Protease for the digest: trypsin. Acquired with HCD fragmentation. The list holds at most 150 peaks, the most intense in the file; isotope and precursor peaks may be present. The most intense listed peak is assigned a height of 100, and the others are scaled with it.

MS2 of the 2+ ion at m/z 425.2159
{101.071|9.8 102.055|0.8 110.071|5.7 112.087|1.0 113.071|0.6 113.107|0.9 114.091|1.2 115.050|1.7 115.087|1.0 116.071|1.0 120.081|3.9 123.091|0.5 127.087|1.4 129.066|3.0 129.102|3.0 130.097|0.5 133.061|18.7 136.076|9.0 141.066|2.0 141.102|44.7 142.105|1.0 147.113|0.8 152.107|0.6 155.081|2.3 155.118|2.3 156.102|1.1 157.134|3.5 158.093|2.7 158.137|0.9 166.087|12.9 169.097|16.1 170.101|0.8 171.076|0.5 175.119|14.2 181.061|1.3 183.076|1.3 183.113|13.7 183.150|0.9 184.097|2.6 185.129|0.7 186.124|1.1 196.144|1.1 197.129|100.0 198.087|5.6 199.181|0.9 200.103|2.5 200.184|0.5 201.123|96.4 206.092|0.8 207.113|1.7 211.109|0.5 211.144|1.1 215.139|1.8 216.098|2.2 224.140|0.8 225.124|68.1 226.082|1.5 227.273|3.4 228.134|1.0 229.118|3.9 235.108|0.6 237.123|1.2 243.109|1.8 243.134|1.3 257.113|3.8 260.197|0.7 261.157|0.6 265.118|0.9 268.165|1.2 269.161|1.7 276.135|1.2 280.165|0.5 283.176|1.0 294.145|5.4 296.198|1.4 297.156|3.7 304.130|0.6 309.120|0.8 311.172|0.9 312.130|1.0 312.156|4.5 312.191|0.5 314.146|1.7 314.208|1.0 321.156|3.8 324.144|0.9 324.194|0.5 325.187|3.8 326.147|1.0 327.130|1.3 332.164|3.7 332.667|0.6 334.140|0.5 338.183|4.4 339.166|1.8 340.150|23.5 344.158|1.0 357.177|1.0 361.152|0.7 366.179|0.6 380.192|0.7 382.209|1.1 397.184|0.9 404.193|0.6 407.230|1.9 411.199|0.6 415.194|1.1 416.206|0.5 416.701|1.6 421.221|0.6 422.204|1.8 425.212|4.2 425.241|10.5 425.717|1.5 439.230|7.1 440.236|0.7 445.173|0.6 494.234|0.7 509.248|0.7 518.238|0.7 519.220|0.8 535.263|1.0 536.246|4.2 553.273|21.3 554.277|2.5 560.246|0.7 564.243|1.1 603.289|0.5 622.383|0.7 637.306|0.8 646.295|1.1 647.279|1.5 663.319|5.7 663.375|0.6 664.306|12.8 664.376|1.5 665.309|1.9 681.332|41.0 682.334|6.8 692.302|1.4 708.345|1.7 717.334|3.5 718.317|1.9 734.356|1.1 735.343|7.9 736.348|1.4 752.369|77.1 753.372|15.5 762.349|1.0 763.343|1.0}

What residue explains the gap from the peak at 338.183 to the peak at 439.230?
Here the gap is 101.047, a match for threonine (T) with its residue mass of 101.048.

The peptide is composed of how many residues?
A total of 7 residues.

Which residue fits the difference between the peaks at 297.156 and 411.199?
Spacing 114.043 -> asparagine (N), residue mass 114.043.

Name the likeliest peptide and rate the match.
PAQNTYR [0.99]

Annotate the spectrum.
imm. Q = 101.071 | imm. R-17 = 112.087 | imm. Y = 136.076 | a2 = 141.102 | a2 13C = 142.105 | y1-17 = 158.093 | b2 = 169.097 | b2 13C = 170.101 | y1 = 175.119 | a3 = 269.161 | b3 = 297.156 | internal AQN = 314.146 | y2-17 = 321.156 | internal QNT-18 = 326.147 | y5-18^2 = 332.164 | y5-18^2 13C = 332.667 | y2 = 338.183 | internal QNT = 344.158 | b4 = 411.199 | internal AQNT = 415.194 | precursor-18^2 = 416.206 | precursor-17^2 = 416.701 | y3-18 = 421.221 | y3-17 = 422.204 | precursor^2 = 425.212 | precursor^2 13C = 425.717 | y3 = 439.230 | y3 13C = 440.236 | b5-18 = 494.234 | y4-18 = 535.263 | y4-17 = 536.246 | y4 = 553.273 | y4 13C = 554.277 | y5-18 = 663.319 | y5-17 = 664.306 | y5-17 13C = 665.309 | y5 = 681.332 | y5 13C = 682.334 | y6-18 = 734.356 | y6-17 = 735.343 | y6-17 13C = 736.348 | y6 = 752.369 | y6 13C = 753.372

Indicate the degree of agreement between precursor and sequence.
Error in ppm: +3.7 (calculated m/z 425.2143).

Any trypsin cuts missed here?
There are none.

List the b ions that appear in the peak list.
b2, b3 and b4.

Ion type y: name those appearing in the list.
y1, y2, y3, y4, y5 and y6.